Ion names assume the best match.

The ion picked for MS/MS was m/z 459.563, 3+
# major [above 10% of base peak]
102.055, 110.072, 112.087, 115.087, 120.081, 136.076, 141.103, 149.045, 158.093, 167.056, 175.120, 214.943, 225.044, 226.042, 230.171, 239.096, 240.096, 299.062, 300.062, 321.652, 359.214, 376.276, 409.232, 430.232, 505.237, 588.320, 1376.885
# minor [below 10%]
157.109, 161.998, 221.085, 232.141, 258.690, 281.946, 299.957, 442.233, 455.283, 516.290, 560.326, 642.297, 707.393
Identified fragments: 175.120 -> y1 +R, 232.141 -> y2 +G, 505.237 -> y5 +GSE, 642.297 -> y6 +H, 321.652 -> y6(2+), 359.214 -> b1 +(tmt)-E, 588.320 -> b3 +TQ, 157.109 -> y1-18, 158.093 -> y1-17, 560.326 -> a3, 102.055 -> Imm-E, 110.072 -> Imm-H, 112.087 -> Imm-R-17, 120.081 -> Imm-F, 230.171 -> tag ion
First choice: (tmt)-ETQFHGSEGR [confident]
Mods: a TMT 6/10/11-plex tag on the N-terminus
Calculated mass: 1375.6683 Da
Source protein: Elongator complex protein 1 (ELP1, O95163)
Residues: 167-176
Taxon: Homo sapiens
Measured neutral mass: 1375.667 Da

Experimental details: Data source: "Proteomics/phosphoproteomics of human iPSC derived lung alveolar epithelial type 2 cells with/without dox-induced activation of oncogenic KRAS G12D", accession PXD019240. Organism(s): Homo sapiens. Experimental condition: strain: iPSC line with NKX2-1 GFP and SFTPC tdTomato reporters; material: iPSC-derived alveolar epithelial type 2 cells; genotype: doxycycline-inducible KRAS G12D in AAVS1; extract: whole proteome; tmt mix: doxycycline vs vehicle. The protease used was trypsin. The experiment used Q Exactive HF-X as its mass spectrometer. Multiply charged fragments may be listed at their singly charged m/z, since the data were charge-deconvoluted.